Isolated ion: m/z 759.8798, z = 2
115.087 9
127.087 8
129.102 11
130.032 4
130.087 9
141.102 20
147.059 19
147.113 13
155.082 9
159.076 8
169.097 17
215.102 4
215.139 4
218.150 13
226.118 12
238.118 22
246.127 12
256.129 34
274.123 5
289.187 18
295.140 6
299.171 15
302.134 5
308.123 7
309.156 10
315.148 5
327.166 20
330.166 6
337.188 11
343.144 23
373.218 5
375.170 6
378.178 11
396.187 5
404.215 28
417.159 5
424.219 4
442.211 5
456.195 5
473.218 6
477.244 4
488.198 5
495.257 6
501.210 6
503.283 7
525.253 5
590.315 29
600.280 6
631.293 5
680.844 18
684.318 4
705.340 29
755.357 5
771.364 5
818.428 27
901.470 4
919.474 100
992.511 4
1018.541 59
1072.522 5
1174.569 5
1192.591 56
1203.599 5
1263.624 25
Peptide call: TGPAC[Propionamide]VTLDSVDAAK
Confidence: good, 90%
Close rivals: none close
Mods: propionamide on C5
Chemical formula: C63H107N17O24S
Intensity explained: 83%
Organism: Mytilus edulis
Ion assignments: internal-GP-CO 127.087; y1-H2O 129.102; y1-NH3 130.087; internal-PA-CO 141.102; y1 147.113; internal-GP 155.082; b2 159.076; internal-PA 169.097; internal-VD 215.102; internal-TL 215.139; y2 218.150; internal-GPA 226.118; b3-H2O 238.118; internal-C[Propionamide]V-CO 246.127; b3 256.129; internal-C[Propionamide]V 274.123; y3 289.187; a4 299.171; internal-DSV 302.134; b4-H2O 309.156; b4 327.166; internal-TLD 330.166; internal-PAC[Propionamide] 343.144; internal-C[Propionamide]VT 375.170; y4 404.215; internal-DSVD 417.159; internal-PAC[Propionamide]V 442.211; a5 473.218; b5 501.210; y5 503.283; y6 590.315; b6 600.280; y13 2+ 680.844; y7 705.340; y8 818.428; y9-H2O 901.470; y9 919.474; y10 1018.541; y11-H2O 1174.569; y11 1192.591; y12 1263.624

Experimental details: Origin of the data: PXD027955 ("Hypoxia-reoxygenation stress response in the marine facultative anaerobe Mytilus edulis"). The biological source of the sample is Mytilus edulis. Conditions of this sample: material: digestive gland mitochondria; extract: phosphoprotein enrichment; treatment: normoxic control. Proteolysis: trypsin. Instrument used: Q Exactive.